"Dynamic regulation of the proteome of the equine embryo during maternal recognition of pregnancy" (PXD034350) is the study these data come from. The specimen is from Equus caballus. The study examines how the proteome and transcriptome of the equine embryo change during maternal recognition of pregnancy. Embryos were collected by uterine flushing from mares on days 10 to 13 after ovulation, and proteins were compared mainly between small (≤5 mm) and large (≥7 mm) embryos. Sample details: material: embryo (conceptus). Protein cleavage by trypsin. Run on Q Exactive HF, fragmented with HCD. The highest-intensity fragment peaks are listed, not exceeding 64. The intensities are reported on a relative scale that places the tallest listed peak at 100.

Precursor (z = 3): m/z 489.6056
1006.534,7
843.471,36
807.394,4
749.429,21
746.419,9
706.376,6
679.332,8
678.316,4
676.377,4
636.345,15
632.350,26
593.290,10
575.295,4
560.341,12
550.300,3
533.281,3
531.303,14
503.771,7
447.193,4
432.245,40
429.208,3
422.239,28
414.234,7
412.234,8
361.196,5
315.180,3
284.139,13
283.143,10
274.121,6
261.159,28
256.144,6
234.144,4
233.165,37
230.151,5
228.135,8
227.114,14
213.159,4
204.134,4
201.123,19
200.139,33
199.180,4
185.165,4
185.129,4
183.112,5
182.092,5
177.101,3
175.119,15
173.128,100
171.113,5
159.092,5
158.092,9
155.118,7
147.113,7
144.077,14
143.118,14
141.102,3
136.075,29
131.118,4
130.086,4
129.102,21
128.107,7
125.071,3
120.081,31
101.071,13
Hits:
1. TVLFYPWKPTSK: 99%
Modifications: none; Formula: C73H107N15O17; Calculated monoisotopic mass: 1465.7969 Da; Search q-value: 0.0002; Protein: Beta-mannosidase (MANBA, A0A9L0TSA5); Location: 856-867; Organism: Equus caballus; Stretches of unproven order: T1-V2, L3-F4, P9-T10
Fragment assignments:
  120.081 imm. F
  129.102 y(1)-H2O
  130.086 y(1)-NH3
  136.075 imm. Y
  147.113 y(1)
  159.092 y(3)-H2O 2+
  173.128 a(2)
  183.112 b(2)-H2O
  185.165 internal VL-CO
  201.123 b(2)
  213.159 internal VL
  233.165 internal LF-CO
  234.144 y(2)
  256.144 internal PW-CO
  261.159 internal LF
  284.139 internal PW
  315.180 internal WK
  412.234 internal PWK
  414.234 y(4)-H2O
  422.239 y(7) 2+
  432.245 y(4)
  503.771 y(8) 2+
  560.341 y(5)
  575.295 internal YPWK
  746.419 y(6)
  843.471 y(7)
  1006.534 y(8)